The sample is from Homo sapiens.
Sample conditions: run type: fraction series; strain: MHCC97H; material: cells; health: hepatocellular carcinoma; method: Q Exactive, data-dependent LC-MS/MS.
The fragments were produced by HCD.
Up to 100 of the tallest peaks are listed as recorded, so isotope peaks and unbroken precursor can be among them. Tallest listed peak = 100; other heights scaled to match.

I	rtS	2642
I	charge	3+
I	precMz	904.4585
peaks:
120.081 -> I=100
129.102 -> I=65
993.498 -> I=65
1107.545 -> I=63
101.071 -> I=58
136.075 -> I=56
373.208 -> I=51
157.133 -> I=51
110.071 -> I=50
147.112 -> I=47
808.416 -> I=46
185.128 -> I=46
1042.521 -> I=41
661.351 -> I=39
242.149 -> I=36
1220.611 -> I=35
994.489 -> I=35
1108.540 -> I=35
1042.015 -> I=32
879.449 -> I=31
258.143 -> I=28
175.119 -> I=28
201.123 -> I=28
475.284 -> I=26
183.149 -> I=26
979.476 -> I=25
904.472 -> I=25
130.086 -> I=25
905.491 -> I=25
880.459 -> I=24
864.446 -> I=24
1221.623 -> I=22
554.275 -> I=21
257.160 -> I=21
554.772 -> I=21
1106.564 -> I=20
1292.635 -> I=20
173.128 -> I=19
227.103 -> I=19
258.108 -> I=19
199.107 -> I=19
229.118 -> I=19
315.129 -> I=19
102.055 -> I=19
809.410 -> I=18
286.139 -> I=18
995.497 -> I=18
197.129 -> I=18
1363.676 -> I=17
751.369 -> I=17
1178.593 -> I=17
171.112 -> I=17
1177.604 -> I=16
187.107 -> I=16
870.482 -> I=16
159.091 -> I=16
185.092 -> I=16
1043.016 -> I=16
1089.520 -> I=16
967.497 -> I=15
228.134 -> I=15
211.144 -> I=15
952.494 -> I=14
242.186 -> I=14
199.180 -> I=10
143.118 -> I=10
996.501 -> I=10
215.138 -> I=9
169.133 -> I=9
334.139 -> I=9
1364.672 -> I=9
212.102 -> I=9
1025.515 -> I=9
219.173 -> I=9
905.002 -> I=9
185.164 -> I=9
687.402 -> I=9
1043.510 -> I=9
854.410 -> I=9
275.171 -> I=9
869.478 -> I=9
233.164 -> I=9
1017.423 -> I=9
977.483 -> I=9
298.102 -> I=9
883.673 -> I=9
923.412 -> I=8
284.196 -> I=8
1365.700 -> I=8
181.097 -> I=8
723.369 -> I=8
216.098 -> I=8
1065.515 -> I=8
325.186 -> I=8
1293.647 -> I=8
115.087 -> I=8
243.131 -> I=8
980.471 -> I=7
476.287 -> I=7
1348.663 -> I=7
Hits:
1) AIVSQHDLDQLQADAINAFGESLQK	99%
Precursor mass error: -0.9 ppm
Organism: Homo sapiens
Neutral mass: 2710.354 Da
Annotation: 147.112: y1; 275.171: y2; 475.284: y4; 661.351: y6; 808.416: y7; 879.449: y8; 993.498: y9; 1106.564: y10; 1177.604: y11; 1292.635: y12; 1363.676: y13; 185.128: b2; 284.196: b3; 751.369: b7; 864.446: b8; 979.476: b9; 1107.545: b10; 554.275: b10^2; 1220.611: b11; 1348.663: b12; 952.494: b18^2; 129.102: y1-H2O; 130.086: y1-NH3; 257.160: y2-H2O; 258.143: y2-NH3; 1089.520: b10-H2O; 157.133: a2; 723.369: a7; 173.128: int. SL-CO; 187.107: int. VS; 201.123: int. SL; 216.098: int. SQ; 228.134: int. IN; 229.118: int. DL; 242.149: int. QL; 258.108: int. ADA; 315.129: int. QAD; 334.139: int. FGE; 101.071: Q immonium; 102.055: E immonium; 110.071: H immonium; 120.081: F immonium; 476.287: y4+i; 554.772: b10^2+i; 880.459: y8+i; 1108.540: b10+i; 1221.623: b11+i; 1293.647: y12+i; 1364.672: y13+i